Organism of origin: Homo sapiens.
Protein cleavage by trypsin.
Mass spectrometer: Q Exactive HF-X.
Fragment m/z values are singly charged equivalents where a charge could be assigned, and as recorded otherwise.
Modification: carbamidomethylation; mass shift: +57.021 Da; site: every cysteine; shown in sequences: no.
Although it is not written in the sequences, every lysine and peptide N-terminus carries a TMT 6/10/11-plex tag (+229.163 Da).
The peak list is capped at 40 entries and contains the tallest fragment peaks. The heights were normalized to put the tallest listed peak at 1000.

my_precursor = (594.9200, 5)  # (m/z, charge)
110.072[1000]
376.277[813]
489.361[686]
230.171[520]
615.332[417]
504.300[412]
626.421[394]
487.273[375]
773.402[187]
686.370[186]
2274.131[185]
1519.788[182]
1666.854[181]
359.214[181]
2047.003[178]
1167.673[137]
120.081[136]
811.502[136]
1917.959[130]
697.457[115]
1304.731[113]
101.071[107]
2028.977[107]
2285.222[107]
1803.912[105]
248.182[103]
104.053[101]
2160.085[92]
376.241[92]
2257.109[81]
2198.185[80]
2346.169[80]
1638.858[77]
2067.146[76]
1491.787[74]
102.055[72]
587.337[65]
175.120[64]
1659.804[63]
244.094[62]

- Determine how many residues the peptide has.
  19 amino acid residues.

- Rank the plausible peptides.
  EQQASMEEKFHNELNAHIK - confident

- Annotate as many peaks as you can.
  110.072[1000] [imm. H]
376.277[813] [y1]
489.361[686] [y2]
230.171[520] [tag ion]
615.332[417] [b3]
504.300[412] [?]
626.421[394] [y3]
487.273[375] [b2]
773.402[187] [b5]
686.370[186] [b4]
2274.131[185] [b15]
1519.788[182] [b9]
1666.854[181] [b10]
359.214[181] [b1]
2047.003[178] [b13]
1167.673[137] [y8]
120.081[136] [imm. F]
811.502[136] [y5]
1917.959[130] [b12]
697.457[115] [y4]
1304.731[113] [y9]
101.071[107] [imm. Q]
2028.977[107] [b13-H2O]
2285.222[107] [y15]
1803.912[105] [b11]
248.182[103] [?]
104.053[101] [imm. M]
2160.085[92] [b14]
376.241[92] [?]
2257.109[81] [b15-NH3]
2198.185[80] [y14]
2346.169[80] [?]
1638.858[77] [a10]
2067.146[76] [y13]
1491.787[74] [a9]
102.055[72] [imm. E]
587.337[65] [a3]
175.120[64] [?]
1659.804[63] [?]
244.094[62] [int. NE]

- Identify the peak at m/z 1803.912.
  m/z 1803.912: b11, the first 11 residues (EQQASMEEKFH), charge 1+.